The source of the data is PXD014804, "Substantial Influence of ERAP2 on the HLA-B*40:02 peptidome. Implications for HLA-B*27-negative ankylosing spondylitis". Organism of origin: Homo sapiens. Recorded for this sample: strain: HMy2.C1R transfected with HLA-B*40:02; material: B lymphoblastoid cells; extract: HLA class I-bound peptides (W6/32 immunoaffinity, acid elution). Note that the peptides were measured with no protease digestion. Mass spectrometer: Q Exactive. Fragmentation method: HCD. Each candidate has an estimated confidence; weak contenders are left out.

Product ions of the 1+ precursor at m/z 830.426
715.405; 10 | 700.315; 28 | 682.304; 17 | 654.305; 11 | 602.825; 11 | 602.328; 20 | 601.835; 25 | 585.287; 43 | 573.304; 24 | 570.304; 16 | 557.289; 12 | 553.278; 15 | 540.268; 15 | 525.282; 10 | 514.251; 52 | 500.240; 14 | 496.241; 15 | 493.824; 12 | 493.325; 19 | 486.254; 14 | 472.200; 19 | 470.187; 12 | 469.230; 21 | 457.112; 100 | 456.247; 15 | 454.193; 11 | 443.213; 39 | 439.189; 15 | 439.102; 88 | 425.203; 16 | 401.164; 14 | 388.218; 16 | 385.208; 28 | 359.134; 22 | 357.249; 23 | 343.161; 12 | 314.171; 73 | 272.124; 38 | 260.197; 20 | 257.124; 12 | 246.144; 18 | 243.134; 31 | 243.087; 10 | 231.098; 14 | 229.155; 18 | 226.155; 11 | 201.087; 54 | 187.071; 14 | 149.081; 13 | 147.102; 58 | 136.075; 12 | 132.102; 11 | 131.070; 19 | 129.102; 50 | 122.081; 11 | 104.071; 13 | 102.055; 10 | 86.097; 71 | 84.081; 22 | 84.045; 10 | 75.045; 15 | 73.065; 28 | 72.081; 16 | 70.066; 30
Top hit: AELEAANL (99%)
Calculated monoisotopic mass: 829.4181 Da
Share of listed intensity explained: 37%
Cleavages seen: 6 of 7
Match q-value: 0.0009
Protein's organism: Homo sapiens
Measured neutral mass: 829.419 Da
Order not fixed by the main ion series: A1-E2
Annotation: [(84.045, "Imm-E-H2O"), (86.097, "Imm-L/I"), (102.055, "Imm-E"), (132.102, "y1+"), (201.087, "b2+"), (246.144, "y2+"), (257.124, "internal AAN"), (272.124, "internal EAA"), (314.171, "b3+"), (385.208, "internal LEAA"), (388.218, "y4+"), (425.203, "b4-H2O+"), (443.213, "b4+"), (486.254, "a5+"), (496.241, "b5-H2O+"), (500.240, "y5-NH3+"), (514.251, "b5+"), (557.289, "a6+"), (585.287, "b6+"), (682.304, "b7-NH3+")]